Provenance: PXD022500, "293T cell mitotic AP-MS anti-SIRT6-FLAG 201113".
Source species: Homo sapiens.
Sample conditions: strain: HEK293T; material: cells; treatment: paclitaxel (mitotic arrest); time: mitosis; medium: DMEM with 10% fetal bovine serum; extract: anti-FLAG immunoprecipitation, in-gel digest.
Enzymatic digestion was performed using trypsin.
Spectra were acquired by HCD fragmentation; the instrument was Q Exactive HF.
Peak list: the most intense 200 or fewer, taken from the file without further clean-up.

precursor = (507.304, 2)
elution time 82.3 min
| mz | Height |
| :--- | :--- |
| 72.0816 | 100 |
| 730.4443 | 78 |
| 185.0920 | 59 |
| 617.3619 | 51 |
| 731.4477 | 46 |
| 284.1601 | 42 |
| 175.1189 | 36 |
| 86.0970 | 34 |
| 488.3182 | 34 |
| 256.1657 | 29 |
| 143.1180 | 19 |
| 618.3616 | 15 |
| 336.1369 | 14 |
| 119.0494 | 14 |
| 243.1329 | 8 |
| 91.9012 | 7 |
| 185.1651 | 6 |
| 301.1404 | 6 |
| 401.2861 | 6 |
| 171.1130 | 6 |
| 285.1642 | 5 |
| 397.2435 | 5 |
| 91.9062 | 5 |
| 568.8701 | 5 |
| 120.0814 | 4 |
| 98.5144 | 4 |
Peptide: [Acetyl]-AAVLESLLR, 99%
Elemental formula: C45H80N12O14; Backbone bonds with an ion: 6 of 8; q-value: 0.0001; From protein: Codanin-1 (CDAN1, Q8IWY9); Organism: Homo sapiens; Observed mass: 1012.593 Da
Annotated peaks: immonium V (72.0816), immonium L/I (86.0970), internal AV-CO (143.1180), internal AV (171.1130), y1 (175.1189), b2 (185.0920), internal LE (243.1329), a3 (256.1657), b3 (284.1601), b3 isotope (285.1642), b4 (397.2435), y3 (401.2861), y4 (488.3182), y5 (617.3619), y5 isotope (618.3616), y6 (730.4443), y6 isotope (731.4477)